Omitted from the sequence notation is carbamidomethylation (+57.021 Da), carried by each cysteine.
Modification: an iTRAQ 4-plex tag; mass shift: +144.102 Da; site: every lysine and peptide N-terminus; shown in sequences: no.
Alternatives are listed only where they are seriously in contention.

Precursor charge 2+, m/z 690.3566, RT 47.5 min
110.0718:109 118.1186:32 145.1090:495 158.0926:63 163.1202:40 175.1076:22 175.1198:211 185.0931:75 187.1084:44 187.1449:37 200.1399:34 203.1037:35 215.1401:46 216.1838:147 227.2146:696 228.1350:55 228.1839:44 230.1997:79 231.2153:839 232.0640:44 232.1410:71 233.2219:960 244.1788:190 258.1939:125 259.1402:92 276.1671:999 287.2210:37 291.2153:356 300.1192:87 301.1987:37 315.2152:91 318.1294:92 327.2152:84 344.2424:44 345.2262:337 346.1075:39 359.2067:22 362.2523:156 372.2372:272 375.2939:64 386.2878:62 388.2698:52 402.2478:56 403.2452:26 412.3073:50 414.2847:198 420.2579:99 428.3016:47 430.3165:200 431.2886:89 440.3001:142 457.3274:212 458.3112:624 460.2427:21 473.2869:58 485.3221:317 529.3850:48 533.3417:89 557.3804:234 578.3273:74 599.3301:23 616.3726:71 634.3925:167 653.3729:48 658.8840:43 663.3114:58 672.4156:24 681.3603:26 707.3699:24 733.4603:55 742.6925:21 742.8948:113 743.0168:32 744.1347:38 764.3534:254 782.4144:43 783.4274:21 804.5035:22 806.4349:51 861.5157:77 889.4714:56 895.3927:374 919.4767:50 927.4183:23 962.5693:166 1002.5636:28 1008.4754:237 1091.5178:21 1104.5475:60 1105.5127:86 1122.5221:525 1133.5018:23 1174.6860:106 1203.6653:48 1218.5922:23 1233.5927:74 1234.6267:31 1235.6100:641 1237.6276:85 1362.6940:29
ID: LNLMTNSADTR - almost certain
Mods: only the fixed ones | Formula: C53[13C]3H98N17[15N]O20S | Share of listed intensity explained: 32% | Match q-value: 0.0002 | Measured neutral mass: 1378.699 Da | Order not shown by the fragments: N6-D9
Assigned peaks:
  145.1090 tag ion
  158.0926 y1-NH3
  175.1198 y1
  230.1997 a1
  258.1939 b1
  259.1402 y2-NH3
  276.1671 y2
  344.2424 a2
  372.2372 b2
  457.3274 a3
  485.3221 b3
  599.3301 b4-NH3
  663.3114 y6
  681.3603 parent-H2O^2
  764.3534 y7
  895.3927 y8
  1008.4754 y9
  1104.5475 b9
  1122.5221 y10

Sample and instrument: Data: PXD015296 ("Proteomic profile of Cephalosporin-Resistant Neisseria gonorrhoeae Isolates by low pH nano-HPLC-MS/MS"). Taxon: Neisseria gonorrhoeae. Cells grown 20 h on GC agar, lysed in urea/SDS with sonication, reduced, alkylated, acetone-precipitated, trypsin-digested, iTRAQ 4plex labelled and pooled; high-pH RP fractionation into 12 fractions; nano-LC C18 on Q Exactive. The proteins underwent trypsin digestion. Data were collected on Q Exactive.